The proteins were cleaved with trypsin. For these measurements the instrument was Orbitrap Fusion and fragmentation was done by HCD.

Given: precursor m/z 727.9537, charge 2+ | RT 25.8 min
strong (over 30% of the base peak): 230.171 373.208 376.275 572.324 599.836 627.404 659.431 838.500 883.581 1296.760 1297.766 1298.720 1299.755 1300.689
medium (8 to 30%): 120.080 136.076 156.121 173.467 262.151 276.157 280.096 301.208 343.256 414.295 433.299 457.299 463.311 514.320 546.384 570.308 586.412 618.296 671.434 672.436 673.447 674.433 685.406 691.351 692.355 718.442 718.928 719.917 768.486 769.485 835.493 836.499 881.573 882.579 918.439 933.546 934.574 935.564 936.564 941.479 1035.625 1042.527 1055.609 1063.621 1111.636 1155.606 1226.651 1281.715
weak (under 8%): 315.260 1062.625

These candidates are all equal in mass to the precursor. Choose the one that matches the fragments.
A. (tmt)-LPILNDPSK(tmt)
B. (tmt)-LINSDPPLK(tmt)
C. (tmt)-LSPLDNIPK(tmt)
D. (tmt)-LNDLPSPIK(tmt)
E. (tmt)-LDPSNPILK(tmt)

Choice D ((tmt)-LNDLPSPIK(tmt)). Matched b and y ions: 3 for A, 3 for B, 3 for C, 8 for D and 2 for E.

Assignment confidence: 0.99
Fragment assignments:
230.171	whole tag
315.260	a1
343.256	b1
376.275	y1
457.299	b2
572.324	b3
586.412	y3
673.447	y4
685.406	b4
883.581	y6